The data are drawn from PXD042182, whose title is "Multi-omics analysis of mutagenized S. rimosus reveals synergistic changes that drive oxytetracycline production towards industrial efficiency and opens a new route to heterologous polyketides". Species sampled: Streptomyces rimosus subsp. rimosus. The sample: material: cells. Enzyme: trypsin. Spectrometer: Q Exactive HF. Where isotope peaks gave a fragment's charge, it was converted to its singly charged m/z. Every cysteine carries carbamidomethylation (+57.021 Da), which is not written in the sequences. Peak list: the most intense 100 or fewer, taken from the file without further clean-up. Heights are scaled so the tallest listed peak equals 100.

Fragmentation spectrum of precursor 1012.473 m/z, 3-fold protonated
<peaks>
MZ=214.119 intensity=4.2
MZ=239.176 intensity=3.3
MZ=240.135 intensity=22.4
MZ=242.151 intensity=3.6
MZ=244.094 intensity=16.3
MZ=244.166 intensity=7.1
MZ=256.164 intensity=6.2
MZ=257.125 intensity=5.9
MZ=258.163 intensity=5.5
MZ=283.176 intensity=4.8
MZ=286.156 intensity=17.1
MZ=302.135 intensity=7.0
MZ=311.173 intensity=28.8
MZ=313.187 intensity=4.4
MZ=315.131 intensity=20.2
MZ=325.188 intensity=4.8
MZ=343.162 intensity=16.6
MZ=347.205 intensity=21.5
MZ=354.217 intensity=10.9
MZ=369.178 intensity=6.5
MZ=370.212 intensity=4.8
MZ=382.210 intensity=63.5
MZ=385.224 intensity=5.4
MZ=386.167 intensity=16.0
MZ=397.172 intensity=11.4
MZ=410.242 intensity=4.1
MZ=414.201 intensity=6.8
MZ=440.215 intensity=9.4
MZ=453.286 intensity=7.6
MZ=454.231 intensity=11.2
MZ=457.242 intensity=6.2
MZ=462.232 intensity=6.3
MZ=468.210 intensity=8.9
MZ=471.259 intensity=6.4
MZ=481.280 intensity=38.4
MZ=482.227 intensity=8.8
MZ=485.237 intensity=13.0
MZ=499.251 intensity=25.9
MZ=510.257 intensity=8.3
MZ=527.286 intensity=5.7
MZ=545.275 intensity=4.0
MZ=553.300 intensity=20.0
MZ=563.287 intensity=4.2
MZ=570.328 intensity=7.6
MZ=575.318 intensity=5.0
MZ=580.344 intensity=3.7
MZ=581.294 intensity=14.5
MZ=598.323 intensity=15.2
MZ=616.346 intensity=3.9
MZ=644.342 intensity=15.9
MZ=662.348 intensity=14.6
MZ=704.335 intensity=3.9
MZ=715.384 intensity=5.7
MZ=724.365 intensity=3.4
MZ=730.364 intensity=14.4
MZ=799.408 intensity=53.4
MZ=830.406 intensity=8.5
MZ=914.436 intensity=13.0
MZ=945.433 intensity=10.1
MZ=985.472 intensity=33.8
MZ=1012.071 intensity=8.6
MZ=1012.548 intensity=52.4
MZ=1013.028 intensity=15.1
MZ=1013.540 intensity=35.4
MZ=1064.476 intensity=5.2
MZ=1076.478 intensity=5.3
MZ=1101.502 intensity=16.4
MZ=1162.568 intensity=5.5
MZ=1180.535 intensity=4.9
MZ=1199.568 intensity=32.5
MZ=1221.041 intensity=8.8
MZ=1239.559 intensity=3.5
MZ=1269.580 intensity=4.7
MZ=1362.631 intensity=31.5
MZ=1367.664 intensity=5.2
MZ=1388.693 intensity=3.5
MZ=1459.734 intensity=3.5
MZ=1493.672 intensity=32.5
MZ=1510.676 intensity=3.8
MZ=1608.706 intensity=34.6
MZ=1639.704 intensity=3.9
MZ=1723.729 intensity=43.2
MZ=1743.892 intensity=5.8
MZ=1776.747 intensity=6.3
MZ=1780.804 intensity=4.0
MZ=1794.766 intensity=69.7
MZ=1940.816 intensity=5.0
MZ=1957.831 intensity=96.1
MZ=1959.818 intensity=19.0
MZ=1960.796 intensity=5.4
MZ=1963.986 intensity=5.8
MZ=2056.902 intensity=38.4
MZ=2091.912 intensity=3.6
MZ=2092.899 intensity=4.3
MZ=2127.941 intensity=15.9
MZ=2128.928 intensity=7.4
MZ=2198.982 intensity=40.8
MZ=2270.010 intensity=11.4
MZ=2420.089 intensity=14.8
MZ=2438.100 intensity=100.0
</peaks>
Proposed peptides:
* LAANEVPAAAAVYADDMYVDADHSLDTAR 99%
Theoretical neutral mass: 3034.3978 Da; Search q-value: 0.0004; Protein match: Proline iminopeptidase (pip, A0ABY3Z9L5); Protein positions: 371-399; Measured neutral mass: 3034.397 Da
Assigned peaks:
214.119	internal-AAA
240.135	internal-PAA
242.151	internal-AAV
244.094	internal-NE
256.164	b3
257.125	internal-AAN
311.173	internal-PAAA
313.187	internal-AAAV
315.131	internal-ANE
343.162	internal-NEV
347.205	y3
370.212	b4
382.210	internal-PAAAA
386.167	internal-AANE
414.201	internal-ANEV
440.215	internal-NEVP
462.232	y4
471.259	a5
481.280	internal-PAAAAV
482.227	b5-NH3
499.251	b5
570.328	a6
575.318	y5
581.294	b6-NH3
598.323	b6
644.342	y6-H2O
662.348	y6
799.408	y7
914.436	y8
985.472	y9
1064.476	y19++
1199.568	y11
1362.631	y12
1493.672	y13
1608.706	y14
1723.729	y15
1776.747	y16-H2O
1794.766	y16
1940.816	y17-NH3
1957.831	y17
2056.902	y18
2127.941	y19
2128.928	y19 13C
2198.982	y20
2270.010	y21
2420.089	y23-H2O
2438.100	y23